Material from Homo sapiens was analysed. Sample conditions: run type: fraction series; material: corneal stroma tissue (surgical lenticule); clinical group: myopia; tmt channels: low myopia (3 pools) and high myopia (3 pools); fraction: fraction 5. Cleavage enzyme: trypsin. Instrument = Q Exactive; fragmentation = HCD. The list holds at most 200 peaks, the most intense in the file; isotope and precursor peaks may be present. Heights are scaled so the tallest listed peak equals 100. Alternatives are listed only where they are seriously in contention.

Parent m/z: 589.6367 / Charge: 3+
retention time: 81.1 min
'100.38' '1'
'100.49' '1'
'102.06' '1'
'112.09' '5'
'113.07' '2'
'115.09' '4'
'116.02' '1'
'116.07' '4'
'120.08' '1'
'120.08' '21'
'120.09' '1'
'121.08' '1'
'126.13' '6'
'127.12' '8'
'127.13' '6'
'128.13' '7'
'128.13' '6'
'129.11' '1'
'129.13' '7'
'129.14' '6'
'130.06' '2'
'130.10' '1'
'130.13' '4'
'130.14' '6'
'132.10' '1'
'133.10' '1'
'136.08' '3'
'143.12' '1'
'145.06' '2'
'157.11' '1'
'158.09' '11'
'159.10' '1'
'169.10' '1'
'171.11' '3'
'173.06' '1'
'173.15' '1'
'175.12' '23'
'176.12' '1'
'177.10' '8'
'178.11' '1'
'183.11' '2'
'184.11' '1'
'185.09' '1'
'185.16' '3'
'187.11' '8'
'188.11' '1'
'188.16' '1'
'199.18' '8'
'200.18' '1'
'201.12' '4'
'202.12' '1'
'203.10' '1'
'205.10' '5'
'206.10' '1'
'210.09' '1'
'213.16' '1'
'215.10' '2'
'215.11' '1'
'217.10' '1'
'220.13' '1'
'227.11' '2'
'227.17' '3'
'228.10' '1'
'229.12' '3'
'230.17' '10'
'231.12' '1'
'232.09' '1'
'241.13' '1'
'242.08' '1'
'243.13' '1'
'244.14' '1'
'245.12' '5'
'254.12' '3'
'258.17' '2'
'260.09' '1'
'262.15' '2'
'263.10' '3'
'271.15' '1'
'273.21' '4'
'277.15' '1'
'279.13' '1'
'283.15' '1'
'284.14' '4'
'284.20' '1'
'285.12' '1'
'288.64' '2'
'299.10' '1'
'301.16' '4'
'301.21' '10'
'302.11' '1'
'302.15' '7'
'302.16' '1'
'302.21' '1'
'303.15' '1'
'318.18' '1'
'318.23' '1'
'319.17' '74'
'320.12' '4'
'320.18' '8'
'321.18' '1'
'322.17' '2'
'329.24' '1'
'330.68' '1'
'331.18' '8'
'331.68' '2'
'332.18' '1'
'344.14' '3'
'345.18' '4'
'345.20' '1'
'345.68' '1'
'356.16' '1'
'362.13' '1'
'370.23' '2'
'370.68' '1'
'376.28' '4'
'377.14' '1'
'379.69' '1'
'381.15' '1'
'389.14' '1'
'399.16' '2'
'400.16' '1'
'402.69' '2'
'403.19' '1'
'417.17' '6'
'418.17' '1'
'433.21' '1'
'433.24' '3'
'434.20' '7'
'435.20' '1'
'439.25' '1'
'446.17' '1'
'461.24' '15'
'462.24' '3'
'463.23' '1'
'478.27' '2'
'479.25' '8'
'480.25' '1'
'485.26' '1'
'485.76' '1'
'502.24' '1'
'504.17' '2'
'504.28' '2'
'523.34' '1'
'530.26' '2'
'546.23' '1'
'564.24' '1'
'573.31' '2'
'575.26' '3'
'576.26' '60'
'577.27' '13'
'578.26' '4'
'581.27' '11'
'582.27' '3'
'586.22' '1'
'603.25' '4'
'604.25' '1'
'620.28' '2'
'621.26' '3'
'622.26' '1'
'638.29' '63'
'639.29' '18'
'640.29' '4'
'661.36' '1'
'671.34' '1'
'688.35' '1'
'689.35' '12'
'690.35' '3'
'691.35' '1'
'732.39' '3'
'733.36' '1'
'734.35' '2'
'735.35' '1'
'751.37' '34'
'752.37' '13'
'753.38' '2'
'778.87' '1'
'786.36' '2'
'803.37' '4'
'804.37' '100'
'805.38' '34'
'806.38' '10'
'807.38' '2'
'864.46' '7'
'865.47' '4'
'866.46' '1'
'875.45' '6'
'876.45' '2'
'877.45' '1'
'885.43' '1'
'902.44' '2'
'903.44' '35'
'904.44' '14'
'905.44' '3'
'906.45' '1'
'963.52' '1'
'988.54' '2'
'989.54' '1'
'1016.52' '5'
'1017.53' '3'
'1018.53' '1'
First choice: (+229.16)-AC(+57.02)N(+0.98)LDVILGFDGSR 99%
PTMs: a TMT 6/10/11-plex tag on the N-terminus, carbamidomethylation on C2 and deamidation on N3
Elemental formula: C73[13C]4H124N19[15N]O25S
Theoretical neutral mass: 1765.8872 Da
Mass error: +0.6 ppm
Backbone bonds with an ion: 13 of 13
Neutral mass: 1765.888 Da
Stretches of unproven order: none
Peak identities: [(804.37, "b5"), (319.17, "y3"), (638.29, "y6"), (576.26, "b3"), (903.44, "b6"), (751.37, "y7"), (805.38, "b5+i"), (175.12, "y1"), (120.08, "imm(F)"), (639.29, "y6+i"), (461.24, "b2"), (904.44, "b6+i"), (577.27, "b3+i"), (752.37, "y7+i"), (689.35, "b4"), (158.09, "y1-NH3"), (581.27, "y5"), (301.21, "b1"), (230.17, "tag ion"), (806.38, "b5+2i"), (320.18, "y3+i"), (127.12, "reporter ion"), (187.11, "internal DV-CO"), (199.18, "internal IL-CO"), (177.10, "internal GF-CO"), (864.46, "y8"), (129.13, "reporter ion"), (128.13, "reporter ion"), (302.15, "y3-NH3"), (434.20, "y4"), (417.17, "y4-NH3"), (875.45, "a6"), (129.14, "reporter ion"), (130.14, "reporter ion"), (128.13, "reporter ion"), (126.13, "reporter ion"), (127.13, "reporter ion"), (1016.52, "b7"), (205.10, "internal GF"), (245.12, "y2-NH3"), (112.09, "imm(R-NH3)"), (301.16, "y3-H2O"), (130.13, "reporter ion"), (273.21, "a1"), (640.29, "y6+2i"), (320.12, "internal GFD"), (201.12, "internal N(+0.98)L-CO"), (865.47, "y8+i"), (582.27, "y5+i"), (690.35, "b4+i"), (344.14, "internal N(+0.98)LD"), (621.26, "y6-NH3"), (462.24, "b2+i"), (185.16, "internal VI-CO"), (905.44, "b6+2i"), (263.10, "internal FD"), (1017.53, "b7+i"), (229.12, "internal N(+0.98)L"), (433.24, "a2"), (227.17, "internal IL"), (171.11, "internal LG"), (262.15, "y2"), (753.38, "y7+2i"), (620.28, "y6-H2O"), (876.45, "a6+i"), (215.10, "internal DV"), (988.54, "a7"), (504.17, "internal C(+57.02)N(+0.98)LD"), (807.38, "b5+3i"), (786.36, "b5-H2O"), (734.35, "y7-NH3"), (145.06, "internal GS"), (622.26, "y6-NH3+i"), (435.20, "y4+i"), (143.12, "internal LG-CO"), (564.24, "y5-NH3"), (260.09, "internal DGS"), (176.12, "y1+i"), (691.35, "b4+2i"), (418.17, "y4-NH3+i"), (661.36, "a4"), (121.08, "imm(F)+i"), (284.20, "internal ILG"), (1018.53, "b7+2i"), (733.36, "y7-H2O"), (377.14, "internal GFDG"), (242.08, "internal DGS-H2O"), (321.18, "y3+2i"), (157.11, "y1-H2O"), (200.18, "internal IL-CO+i"), (173.06, "internal DG"), (303.15, "y3-NH3+i"), (433.21, "internal LGFD"), (963.52, "y9"), (989.54, "a7+i"), (389.14, "internal C(+57.02)N(+0.98)L"), (178.11, "internal GF-CO+i"), (318.18, "internal LGF"), (906.45, "b6+3i"), (244.14, "y2-H2O"), (129.11, "imm(R)"), (735.35, "y7-NH3+i"), (213.16, "internal VI"), (159.10, "y1-NH3+i"), (885.43, "b6-H2O"), (671.34, "b4-H2O"), (188.11, "internal DV-CO+i"), (206.10, "internal GF+i")]